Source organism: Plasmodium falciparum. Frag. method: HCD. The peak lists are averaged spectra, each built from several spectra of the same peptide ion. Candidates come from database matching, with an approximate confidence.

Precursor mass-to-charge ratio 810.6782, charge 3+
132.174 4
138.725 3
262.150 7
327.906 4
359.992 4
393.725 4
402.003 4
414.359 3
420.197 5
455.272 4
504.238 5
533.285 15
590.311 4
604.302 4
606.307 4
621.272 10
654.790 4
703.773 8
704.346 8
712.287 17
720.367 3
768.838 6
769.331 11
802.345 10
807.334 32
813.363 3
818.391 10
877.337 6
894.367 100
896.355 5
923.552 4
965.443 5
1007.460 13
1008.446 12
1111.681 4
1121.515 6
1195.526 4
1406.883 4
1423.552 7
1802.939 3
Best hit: (+144.10)-MSGIGNNM(+15.99)DDNNISGENNMSR
How sure: near certain
Theoretical neutral mass: 2429.0128 Da
Matched intensity: 67%
Fragment annotation:
- y2, 262.150
- b3, 420.197
- y9++, 504.238
- b4, 533.285
- b5, 590.311
- y5, 621.272
- b6, 704.346
- y7, 807.334
- b7, 818.391
- y8-NH3, 877.337
- y8, 894.367
- b8, 965.443
- y9, 1007.460
- y9 13C, 1008.446
- y10, 1121.515
- b10, 1195.526
- b12, 1423.552